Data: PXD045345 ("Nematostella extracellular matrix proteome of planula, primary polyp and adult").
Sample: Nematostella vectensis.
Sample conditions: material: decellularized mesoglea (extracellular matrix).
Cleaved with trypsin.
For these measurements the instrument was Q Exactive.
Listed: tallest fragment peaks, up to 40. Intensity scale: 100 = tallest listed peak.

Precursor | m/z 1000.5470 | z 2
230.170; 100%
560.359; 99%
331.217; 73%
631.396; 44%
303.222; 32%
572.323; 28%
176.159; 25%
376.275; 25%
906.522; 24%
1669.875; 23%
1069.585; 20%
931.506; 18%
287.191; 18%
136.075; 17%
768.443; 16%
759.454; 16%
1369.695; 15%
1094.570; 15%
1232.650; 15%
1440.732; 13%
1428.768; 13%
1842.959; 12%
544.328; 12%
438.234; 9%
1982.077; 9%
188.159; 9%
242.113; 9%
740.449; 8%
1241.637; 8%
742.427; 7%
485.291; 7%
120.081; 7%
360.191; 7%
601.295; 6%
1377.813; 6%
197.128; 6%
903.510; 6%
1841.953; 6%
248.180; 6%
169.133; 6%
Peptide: (+229.16)-TPGSPVYYFQAPSK(+229.16), 99%
PTMs: a TMT 6/10/11-plex tag on the N-terminus and a TMT 6/10/11-plex tag on K14; Elemental formula: C89[13C]8H144N18[15N]2O25; Precursor mass error: -1.3 ppm
Identified fragments: 120.081 -> imm(F); 136.075 -> imm(Y); 169.133 -> internal PV-CO; 197.128 -> internal PV; 230.170 -> whole tag; 242.113 -> internal PGS; 303.222 -> a1; 331.217 -> b1; 360.191 -> internal PVY; 376.275 -> y1; 438.234 -> internal PGSPV; 485.291 -> b3; 544.328 -> a4; 560.359 -> y3; 572.323 -> b4; 601.295 -> internal PGSPVY; 631.396 -> y4; 740.449 -> a6; 742.427 -> y5-NH3; 759.454 -> y5; 768.443 -> b6; 903.510 -> a7; 906.522 -> y6; 931.506 -> b7; 1069.585 -> y7; 1094.570 -> b8; 1232.650 -> y8; 1241.637 -> b9; 1369.695 -> b10; 1428.768 -> y10; 1440.732 -> b11; 1669.875 -> y13